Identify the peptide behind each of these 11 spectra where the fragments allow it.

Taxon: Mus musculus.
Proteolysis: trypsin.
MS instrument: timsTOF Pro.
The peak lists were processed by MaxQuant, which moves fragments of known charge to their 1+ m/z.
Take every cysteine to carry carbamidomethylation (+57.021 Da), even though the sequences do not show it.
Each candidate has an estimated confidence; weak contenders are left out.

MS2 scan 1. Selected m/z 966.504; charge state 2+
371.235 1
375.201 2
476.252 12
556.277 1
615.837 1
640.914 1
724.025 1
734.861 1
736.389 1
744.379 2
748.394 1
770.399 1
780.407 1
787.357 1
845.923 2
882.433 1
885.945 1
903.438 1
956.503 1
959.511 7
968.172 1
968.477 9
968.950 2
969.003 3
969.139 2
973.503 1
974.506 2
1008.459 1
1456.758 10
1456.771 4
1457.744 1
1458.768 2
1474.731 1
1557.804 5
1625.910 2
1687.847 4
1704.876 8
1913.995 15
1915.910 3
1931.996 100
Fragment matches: y3 +VPR at 371.235 | y9 at 959.511 | y11^2+ +GK(hib) at 615.837 | y13 +PE at 1456.758 | y14 +T at 1557.804 | y15 +F at 1704.876 | b3 +NLF at 375.201 | b4 +T at 476.252 | b8 at 973.503 | b13 at 1474.731 | y14-H2O^2+ at 770.399 | y15-NH3 at 1687.847 | b5-NH3 at 556.277 | p at 1931.996
Top hit: NLFTPEGK(hib)SVSDLSVPR, probability 40%
Precursor neutral mass: 1930.993 Da

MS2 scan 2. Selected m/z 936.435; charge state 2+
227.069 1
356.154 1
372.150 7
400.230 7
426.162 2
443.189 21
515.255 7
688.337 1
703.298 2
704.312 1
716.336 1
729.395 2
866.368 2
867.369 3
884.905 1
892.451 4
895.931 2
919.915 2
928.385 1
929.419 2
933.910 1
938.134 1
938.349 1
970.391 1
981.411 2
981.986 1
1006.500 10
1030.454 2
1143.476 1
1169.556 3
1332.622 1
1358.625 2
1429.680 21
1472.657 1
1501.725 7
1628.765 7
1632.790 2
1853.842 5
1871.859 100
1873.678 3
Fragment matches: y4 at 400.230 | y5 +D at 515.255 | y6 +K(hib) at 729.395 | y7 +Y at 892.451 | y8 +N at 1006.500 | y9 +Y at 1169.556 | y10 +Y at 1332.622 | y11 +P at 1429.680 | y13 +QA at 1628.765 | b3 +DQQ at 372.150 | b4 +A at 443.189 | b6 +PY at 703.298 | b7 +Y at 866.368 | b9 +NY at 1143.476 | b2-NH3 at 227.069 | b4-NH3 at 426.162 | p at 1871.859
Top hit: DQQAPYYNYK(hib)DPAGR, probability 90%
Molecular formula: C83H118N22O28 | Precursor neutral mass: 1870.855 Da

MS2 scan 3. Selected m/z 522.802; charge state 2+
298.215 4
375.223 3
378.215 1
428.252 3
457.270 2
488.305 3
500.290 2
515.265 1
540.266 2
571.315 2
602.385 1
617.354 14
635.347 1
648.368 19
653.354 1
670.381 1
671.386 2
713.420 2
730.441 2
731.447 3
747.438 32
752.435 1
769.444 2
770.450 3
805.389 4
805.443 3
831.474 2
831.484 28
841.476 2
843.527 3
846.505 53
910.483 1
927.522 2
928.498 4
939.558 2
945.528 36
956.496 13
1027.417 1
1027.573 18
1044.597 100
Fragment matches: y3 +VEK at 375.223 | y4 +L at 488.305 | y5 +E at 617.354 | y6 +K(hib) at 831.484 | y7 +N at 945.528 | b3 +VNK(hib) at 428.252 | b5 +EL at 670.381 | b6 +V at 769.444 | y7-H2O at 927.522 | y7-NH3 at 928.498 | b4-NH3 at 540.266 | b5-NH3 at 653.354 | p at 1044.597 | int K(hib)EL at 457.270 | int NK(hib)EL at 571.315
Top hit: VNK(hib)ELVEK, probability 90%
Molecular formula: C46H81N11O16 | Precursor neutral mass: 1043.589 Da

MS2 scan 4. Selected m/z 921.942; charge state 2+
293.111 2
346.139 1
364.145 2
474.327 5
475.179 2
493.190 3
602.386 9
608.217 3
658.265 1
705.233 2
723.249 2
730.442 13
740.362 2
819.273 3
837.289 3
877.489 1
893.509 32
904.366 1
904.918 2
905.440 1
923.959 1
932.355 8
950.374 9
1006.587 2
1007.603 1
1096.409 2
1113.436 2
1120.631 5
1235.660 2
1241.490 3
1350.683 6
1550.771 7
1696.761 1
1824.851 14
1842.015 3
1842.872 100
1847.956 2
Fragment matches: y3 +K(hib)IK at 474.327 | y4 +Q at 602.386 | y5 +Q at 730.442 | y6 +Y at 893.509 | y7 +I at 1006.587 | y8 +N at 1120.631 | y9 +D at 1235.660 | y10 +D at 1350.683 | y11^2+ +E at 740.362 | y12 +A at 1550.771 | b2 +EY at 293.111 | b3 +A at 364.145 | b4 +E at 493.190 | b5 +D at 608.217 | b6 +D at 723.249 | b7 +N at 837.289 | b8 +I at 950.374 | b9 +Y at 1113.436 | b10 +Q at 1241.490 | b13 +QK(hib)I at 1696.761 | b3-H2O at 346.139 | b4-H2O at 475.179 | b6-H2O at 705.233 | b7-H2O at 819.273 | b8-H2O at 932.355 | b9-NH3 at 1096.409 | p at 1842.872
Top hit: EYAEDDNIYQQK(hib)IK, probability 90%
Molecular formula: C81H123N19O30 | Precursor neutral mass: 1841.869 Da

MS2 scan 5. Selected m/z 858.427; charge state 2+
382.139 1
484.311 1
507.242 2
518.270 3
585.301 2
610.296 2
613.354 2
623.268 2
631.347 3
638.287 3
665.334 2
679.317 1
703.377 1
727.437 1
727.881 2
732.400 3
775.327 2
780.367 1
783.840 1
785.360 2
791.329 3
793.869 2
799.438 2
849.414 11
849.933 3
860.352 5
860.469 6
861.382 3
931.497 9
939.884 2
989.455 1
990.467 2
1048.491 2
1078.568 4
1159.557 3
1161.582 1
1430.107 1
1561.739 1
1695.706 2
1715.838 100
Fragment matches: y4 at 518.270 | y5 +L at 631.347 | y6 +T at 732.400 | y7 +Q at 860.469 | y8 +A at 931.497 | y9 +F at 1078.568 | b3 +K(hib)YE at 507.242 | b4 +M at 638.287 | b5 +F at 785.360 | y5-H2O at 613.354 | a4 at 610.296 | p-H2O^2+ at 849.414 | p at 1715.838
Top hit: K(hib)YEMFAQTLQQSR, probability 90%
Molecular formula: C75H118N20O24S | Precursor neutral mass: 1714.839 Da

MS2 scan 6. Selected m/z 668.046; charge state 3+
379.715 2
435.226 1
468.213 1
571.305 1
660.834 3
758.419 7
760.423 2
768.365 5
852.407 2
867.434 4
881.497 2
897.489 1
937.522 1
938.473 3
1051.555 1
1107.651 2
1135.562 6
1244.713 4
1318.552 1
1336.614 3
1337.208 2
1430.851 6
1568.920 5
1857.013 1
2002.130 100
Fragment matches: y7 at 758.419 | y7^2+ at 379.715 | y13 at 1430.851 | b3 +GYK(hib) at 435.226 | b7 at 881.497 | b9 +LL at 1107.651 | b10 +H at 1244.713 | b14 at 1568.920 | p at 2002.130
Top hit: GYK(hib)HPVLLLHPLGGWTK, probability 35%
Precursor neutral mass: 2001.116 Da

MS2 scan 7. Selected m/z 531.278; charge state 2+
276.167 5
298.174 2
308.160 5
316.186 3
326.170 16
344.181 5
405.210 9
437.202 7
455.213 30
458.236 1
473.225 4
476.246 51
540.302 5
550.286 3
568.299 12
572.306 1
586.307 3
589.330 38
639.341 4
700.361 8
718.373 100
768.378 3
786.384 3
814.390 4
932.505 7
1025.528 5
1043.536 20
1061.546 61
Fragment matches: y2 +TR at 276.167 | y3 +E at 405.210 | y4 +A at 476.246 | y5 +I at 589.330 | y6 +E at 718.373 | y7 +K(hib) at 932.505 | b2 +EK(hib) at 344.181 | b3 +E at 473.225 | b4 +I at 586.307 | b6 +AE at 786.384 | y4-H2O at 458.236 | y5-NH3 at 572.306 | y6-H2O at 700.361 | b2-H2O at 326.170 | b3-H2O at 455.213 | b4-H2O at 568.299 | b5-H2O at 639.341 | b6-H2O at 768.378 | a2 at 316.186 | p at 1061.546
Top hit: EK(hib)EIAETR, probability 90%
Molecular formula: C44H76N12O18 | Precursor neutral mass: 1060.541 Da

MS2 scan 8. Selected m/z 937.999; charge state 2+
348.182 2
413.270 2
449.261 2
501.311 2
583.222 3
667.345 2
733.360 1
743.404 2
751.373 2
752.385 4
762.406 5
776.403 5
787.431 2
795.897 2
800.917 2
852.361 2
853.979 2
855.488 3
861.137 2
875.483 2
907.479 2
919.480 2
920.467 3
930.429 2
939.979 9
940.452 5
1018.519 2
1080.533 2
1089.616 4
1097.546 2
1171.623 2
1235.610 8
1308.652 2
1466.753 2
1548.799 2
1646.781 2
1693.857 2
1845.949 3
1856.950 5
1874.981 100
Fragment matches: y4 at 348.182 | y8 at 762.406 | y9 +L at 875.483 | y10 +K(hib) at 1089.616 | p at 1874.981
Top hit: LAMENNIK(hib)LSEVVGSGK, probability 40%
Precursor neutral mass: 1873.983 Da

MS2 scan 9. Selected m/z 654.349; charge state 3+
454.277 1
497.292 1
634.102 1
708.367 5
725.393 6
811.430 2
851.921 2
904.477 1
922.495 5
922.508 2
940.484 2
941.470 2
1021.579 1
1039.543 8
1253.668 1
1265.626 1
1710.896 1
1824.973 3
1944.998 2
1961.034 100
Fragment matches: y4 at 454.277 | y7 +DLE at 811.430 | y8 +E at 940.484 | y9 +V at 1039.543 | y10 +K(hib) at 1253.668 | y14 at 1710.896 | b6 at 708.367 | b7 +K(hib) at 922.495 | b8 +V at 1021.579 | b10 +ED at 1265.626 | b7-H2O at 904.477 | p at 1961.034
Top hit: HLSLEQK(hib)VEDLEGHIK, probability 40%
Precursor neutral mass: 1960.025 Da

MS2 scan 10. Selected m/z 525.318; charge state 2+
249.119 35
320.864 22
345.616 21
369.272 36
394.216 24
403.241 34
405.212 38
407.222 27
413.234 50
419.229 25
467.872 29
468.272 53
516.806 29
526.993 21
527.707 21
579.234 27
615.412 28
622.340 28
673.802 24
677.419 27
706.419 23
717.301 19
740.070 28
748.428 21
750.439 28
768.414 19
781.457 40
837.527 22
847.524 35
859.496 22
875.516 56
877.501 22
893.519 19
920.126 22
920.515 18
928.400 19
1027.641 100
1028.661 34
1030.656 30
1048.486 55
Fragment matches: y6 at 893.519 | b6 at 875.516 | a6 at 847.524 | p-NH3^2+ at 516.806
Top hit: RLMIK(hib)FR, probability 35%
Precursor neutral mass: 1048.621 Da

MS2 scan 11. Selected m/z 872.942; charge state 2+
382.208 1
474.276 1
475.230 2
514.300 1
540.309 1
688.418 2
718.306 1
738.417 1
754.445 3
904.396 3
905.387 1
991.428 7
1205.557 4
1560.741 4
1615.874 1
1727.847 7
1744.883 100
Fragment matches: y4 at 475.230 | y7 +WNE at 904.396 | y8 +S at 991.428 | y9 +K(hib) at 1205.557 | y13 at 1560.741 | b6 at 540.309 | b7 +K(hib) at 754.445
Top hit: AIGNALK(hib)SWNETFHA, probability 40%
Precursor neutral mass: 1743.869 Da